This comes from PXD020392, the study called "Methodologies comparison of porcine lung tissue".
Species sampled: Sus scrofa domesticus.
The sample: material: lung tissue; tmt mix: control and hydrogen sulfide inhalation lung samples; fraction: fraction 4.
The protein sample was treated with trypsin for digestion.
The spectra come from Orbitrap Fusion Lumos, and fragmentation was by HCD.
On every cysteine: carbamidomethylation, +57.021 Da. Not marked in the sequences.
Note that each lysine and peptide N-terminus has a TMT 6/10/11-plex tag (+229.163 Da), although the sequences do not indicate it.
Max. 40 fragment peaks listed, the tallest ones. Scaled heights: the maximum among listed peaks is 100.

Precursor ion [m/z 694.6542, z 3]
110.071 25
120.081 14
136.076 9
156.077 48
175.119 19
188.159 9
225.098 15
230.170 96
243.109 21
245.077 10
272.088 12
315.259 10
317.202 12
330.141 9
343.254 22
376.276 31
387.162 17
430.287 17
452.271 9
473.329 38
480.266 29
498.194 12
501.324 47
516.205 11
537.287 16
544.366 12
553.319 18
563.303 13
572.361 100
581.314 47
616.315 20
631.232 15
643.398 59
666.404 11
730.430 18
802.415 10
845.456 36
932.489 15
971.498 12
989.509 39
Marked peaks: 156.08 = y_1 | 243.11 = y_2 | 330.14 = y_3 | 387.16 = y_4 | 516.21 = y_5 | 631.23 = y_6 | 343.25 = b_1 | 430.29 = b_2 | 501.32 = b_3 | 572.36 = b_4 | 643.40 = b_5 | 730.43 = b_6 | 845.46 = b_7 | 932.49 = b_8 | 989.51 = b_9 | 225.10 = y_2-H2O | 498.19 = y_5-H2O | 971.50 = b_9-H2O | 315.26 = a_1 | 473.33 = a_3 | 544.37 = a_4 | 245.08 = DE internal | 110.07 = imm. H | 120.08 = imm. F | 230.17 = cleaved tag
Peptide call: ISAAASDSGVESFDEGSSH
Certainty: secure
Other candidates: n/a
PTMs: only the fixed ones; Formula: C83[13C]4H133N22[15N]O36; Monoisotopic mass: 2080.9388 Da; Precursor mass error: +0.9 ppm; Bond coverage: 15 of 18; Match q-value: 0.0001; Neutral mass: 2080.941 Da; Stretches of unproven order: V10-F13